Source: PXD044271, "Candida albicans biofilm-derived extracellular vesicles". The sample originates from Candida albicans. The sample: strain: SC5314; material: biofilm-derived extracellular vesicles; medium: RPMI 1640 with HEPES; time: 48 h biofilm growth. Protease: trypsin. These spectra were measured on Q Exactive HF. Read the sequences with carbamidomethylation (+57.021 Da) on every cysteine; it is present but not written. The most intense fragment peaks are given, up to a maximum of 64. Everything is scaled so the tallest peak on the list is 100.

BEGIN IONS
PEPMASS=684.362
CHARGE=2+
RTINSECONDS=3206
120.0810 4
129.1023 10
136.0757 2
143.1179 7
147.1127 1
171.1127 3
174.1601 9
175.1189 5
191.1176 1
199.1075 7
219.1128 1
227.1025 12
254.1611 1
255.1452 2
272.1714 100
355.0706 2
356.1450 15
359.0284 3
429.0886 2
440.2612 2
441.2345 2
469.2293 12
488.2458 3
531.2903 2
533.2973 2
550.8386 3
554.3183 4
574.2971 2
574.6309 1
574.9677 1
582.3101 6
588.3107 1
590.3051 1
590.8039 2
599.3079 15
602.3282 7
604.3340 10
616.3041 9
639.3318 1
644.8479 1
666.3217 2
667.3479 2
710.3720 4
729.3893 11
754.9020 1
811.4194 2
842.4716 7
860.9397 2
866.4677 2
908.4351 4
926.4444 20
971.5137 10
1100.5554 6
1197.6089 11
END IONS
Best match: AVPEELLQTDPR (0.99)
Elemental formula: C59H98N16O21 | Theoretical neutral mass: 1366.7092 Da | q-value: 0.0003 | Neutral mass: 1366.709 Da
Assigned peaks:
  175.12 y1
  272.17 y2
  488.25 y4
  616.30 y5
  729.39 y6
  842.47 y7
  971.51 y8
  1100.56 y9
  1197.61 y10
  599.31 y10²⁺
  171.11 b2
  639.33 b6
  254.16 y2-H2O
  255.15 y2-NH3
  590.31 y10-H2O²⁺
  143.12 a2
  199.11 int(PE-CO)
  227.10 int(PE)
  356.15 int(PEE)
  469.23 int(PEEL)
  582.31 int(PEELL)
  710.37 int(PEELLQ)
  590.80 y10-H2O²⁺ M+1